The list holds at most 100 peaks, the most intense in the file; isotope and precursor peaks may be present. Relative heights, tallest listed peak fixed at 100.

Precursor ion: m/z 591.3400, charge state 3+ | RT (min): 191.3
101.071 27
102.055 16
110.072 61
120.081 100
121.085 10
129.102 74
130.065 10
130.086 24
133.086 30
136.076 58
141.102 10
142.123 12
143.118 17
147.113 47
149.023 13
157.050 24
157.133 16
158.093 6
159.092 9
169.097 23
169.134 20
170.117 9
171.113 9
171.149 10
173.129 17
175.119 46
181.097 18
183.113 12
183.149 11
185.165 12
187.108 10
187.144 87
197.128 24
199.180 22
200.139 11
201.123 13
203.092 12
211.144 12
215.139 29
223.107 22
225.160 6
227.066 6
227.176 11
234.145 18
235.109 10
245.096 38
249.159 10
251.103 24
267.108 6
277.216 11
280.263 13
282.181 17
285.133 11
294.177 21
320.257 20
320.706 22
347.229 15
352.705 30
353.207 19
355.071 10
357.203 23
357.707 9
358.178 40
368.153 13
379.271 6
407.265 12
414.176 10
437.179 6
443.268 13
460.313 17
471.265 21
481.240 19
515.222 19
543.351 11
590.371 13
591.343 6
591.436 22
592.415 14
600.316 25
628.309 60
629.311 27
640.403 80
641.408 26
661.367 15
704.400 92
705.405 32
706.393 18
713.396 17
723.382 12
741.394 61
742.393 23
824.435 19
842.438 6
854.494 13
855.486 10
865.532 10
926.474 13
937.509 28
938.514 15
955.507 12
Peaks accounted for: 147.113 -> y1, 234.145 -> y2, 347.229 -> y3, 460.313 -> y4, 704.400 -> y6, 352.705 -> y6^2+, 215.139 -> b2, 481.240 -> b4, 628.309 -> b5, 741.394 -> b6, 713.396 -> b12^2+, 129.102 -> y1-H2O, 130.086 -> y1-NH3, 543.351 -> y5-CH4SO, 640.403 -> y6-CH4SO, 320.706 -> y6-CH4SO^2+, 197.128 -> b2-H2O, 723.382 -> b6-H2O, 937.509 -> b8-H2O, 187.144 -> a2, 600.316 -> a5, 591.343 -> p^3+, 358.178 -> int LPM[+15.9949], 368.153 -> int TEH, 414.176 -> int EHF, 471.265 -> int LPM[+15.9949]L, 515.222 -> int TEHF, 102.055 -> Imm-E, 110.072 -> Imm-H, 120.081 -> Imm-F, 121.085 -> Imm-F isotope, 353.207 -> y6^2+ isotope, 629.311 -> b5 isotope, 641.408 -> y6-CH4SO isotope, 705.405 -> y6 isotope, 742.393 -> b6 isotope, 938.514 -> b8-H2O isotope
Ranked matches:
* LTEHFIITLPM[+15.9949]LLSK (99%)
Mods: oxidation on M11 | Molecular formula: C83H138N18O22S | Share of listed intensity explained: 56% | Cleavages seen: 9 of 14 | From protein: Cohesin subunit SA-1 (STAG1, Q8WVM7) | Protein positions: 567-581 | Taxon: Homo sapiens | Order taken from the database: L1-T2, E3-H4, I7-L9, P10-M11

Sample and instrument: Taxonomy: Homo sapiens. Experimental condition: material: peripheral blood mononuclear cells; treatment: inflammatory stimulation plus dexamethasone; extract: nuclear proteins; method: Q Exactive LC-MS/MS. Enzyme: trypsin. Peptide fragmentation: HCD.